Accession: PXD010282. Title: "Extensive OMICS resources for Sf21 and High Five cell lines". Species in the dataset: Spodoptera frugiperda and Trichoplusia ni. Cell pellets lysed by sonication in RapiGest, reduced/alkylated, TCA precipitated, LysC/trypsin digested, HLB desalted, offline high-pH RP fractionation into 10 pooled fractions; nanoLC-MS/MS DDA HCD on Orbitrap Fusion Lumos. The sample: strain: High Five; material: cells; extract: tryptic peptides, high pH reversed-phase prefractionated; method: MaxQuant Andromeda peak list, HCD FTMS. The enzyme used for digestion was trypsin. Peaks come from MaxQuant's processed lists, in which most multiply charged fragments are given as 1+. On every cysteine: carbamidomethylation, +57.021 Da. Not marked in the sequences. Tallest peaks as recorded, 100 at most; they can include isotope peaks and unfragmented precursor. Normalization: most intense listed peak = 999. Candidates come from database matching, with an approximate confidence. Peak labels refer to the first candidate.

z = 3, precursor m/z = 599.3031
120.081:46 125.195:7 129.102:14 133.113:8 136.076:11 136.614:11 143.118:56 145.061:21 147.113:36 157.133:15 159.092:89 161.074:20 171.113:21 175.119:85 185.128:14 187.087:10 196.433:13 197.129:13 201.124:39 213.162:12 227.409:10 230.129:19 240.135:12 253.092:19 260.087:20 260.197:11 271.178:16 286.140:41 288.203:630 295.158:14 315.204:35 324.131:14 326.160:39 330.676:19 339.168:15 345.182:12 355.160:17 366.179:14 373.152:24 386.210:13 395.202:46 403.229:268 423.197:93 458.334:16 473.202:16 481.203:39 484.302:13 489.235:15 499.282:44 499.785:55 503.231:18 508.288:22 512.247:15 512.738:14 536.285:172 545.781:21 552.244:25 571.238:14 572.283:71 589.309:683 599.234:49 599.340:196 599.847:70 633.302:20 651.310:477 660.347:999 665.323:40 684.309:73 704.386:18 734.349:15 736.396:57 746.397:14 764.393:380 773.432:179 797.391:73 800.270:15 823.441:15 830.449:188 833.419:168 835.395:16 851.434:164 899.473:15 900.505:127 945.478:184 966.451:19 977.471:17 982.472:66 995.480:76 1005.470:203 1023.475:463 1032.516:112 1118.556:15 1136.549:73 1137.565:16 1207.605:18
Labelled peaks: 175.119 (y1), 288.203 (y2), 403.229 (y3), 589.309 (y4), 295.158 (y4 2+), 660.347 (y5), 330.676 (y5 2+), 773.432 (y6), 830.449 (y7), 945.478 (y8), 1032.516 (y9), 171.113 (b2), 286.140 (b3), 423.197 (b4), 536.285 (b5), 651.310 (b6), 326.160 (b6 2+), 764.393 (b7), 851.434 (b8), 966.451 (b9), 1023.475 (b10), 512.247 (b10 2+), 1136.549 (b11), 1207.605 (b12), 271.178 (y2-NH3), 572.283 (y4-NH3), 633.302 (b6-H2O), 833.419 (b8-H2O), 1005.470 (b10-H2O), 503.231 (b10-H2O 2+), 1118.556 (b11-H2O), 143.118 (a2), 395.202 (a4), 508.288 (a5), 736.396 (a7), 995.480 (a10), 157.133 (internal LA-CO), 185.128 (internal LA), 201.124 (internal IS), 253.092 (internal DH), 260.087 (internal SN[Deamidated]G), 324.131 (internal ADH), 366.179 (internal DHI), 373.152 (internal AWD), 481.203 (internal DHID), 159.092 (immonium W)
Peptide: VADHIDISN[Deamidated]GLAWDLR
Est. probability: 99%
Modifications: deamidation on N9
Chemical formula: C79H122N22O26
Precursor error: -1.4 ppm
Source protein: Regucalcin (LOC113500261, A0A7E5W7X7)
Protein positions: 173-188
Taxon: Trichoplusia ni
Neutral mass: 1794.887 Da